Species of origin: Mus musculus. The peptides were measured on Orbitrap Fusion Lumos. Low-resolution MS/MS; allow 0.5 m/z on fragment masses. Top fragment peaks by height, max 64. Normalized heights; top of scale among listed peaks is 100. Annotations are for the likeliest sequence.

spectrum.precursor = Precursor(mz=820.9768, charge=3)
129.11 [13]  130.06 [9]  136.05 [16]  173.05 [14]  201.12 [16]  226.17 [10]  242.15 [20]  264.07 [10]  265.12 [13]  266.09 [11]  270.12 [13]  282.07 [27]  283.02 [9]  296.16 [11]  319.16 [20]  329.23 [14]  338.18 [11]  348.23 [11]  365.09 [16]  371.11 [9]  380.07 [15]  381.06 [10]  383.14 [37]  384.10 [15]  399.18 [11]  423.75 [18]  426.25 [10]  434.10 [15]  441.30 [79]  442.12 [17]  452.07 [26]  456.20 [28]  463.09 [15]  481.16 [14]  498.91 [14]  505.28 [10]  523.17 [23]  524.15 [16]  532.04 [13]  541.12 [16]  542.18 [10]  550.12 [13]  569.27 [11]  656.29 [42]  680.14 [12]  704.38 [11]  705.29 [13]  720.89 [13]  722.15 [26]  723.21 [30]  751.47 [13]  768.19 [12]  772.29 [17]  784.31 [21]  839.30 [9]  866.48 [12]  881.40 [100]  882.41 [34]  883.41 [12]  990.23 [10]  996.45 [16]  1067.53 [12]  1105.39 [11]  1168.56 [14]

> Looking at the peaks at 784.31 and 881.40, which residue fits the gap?
The observed gap, 97.09, agrees with the residue mass of proline (P), 97.05.

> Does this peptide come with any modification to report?
Yes. The peptide carries the following: phosphorylation on S3 and phosphorylation on S5.

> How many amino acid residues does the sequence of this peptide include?
Number of residues: 22.

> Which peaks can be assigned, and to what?
319.16 is y3, 456.20 is y4, 569.27 is y5, 656.29 is y6, 784.31 is y7, 881.40 is y8, 441.30 is y8^2, 996.45 is y9, 498.91 is y9^2, 1067.53 is y10, 1168.56 is y11, 201.12 is b2, 839.30 is b15^2, 270.12 is b3-H3PO4, 399.18 is b4-H3PO4, 173.05 is a2, 882.41 is y8 13C

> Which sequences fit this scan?
AES[+79.9663]ES[+79.9663]DGQAEETADPQSLHSGR, high, 85%; alternatively AES[+79.9663]ESDGQAEET[+79.9663]ADPQSLHSGR, very low, 10%; alternatively AESES[+79.9663]DGQAEET[+79.9663]ADPQSLHSGR, very low, 5%
Same sequence; the site is what is uncertain.

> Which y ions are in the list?
y3, y4, y5, y6, y7, y8, y9, y10 and y11.

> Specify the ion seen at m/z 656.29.
Ion: y6. m/z: 656.29. Corresponds to the last 6 residues (SLHSGR), charge 1+.

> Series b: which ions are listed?
b2 and b15.

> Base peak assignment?
The annotation at m/z 881.40 is y8, which stands for the last 8 residues (PQSLHSGR), charge 1+.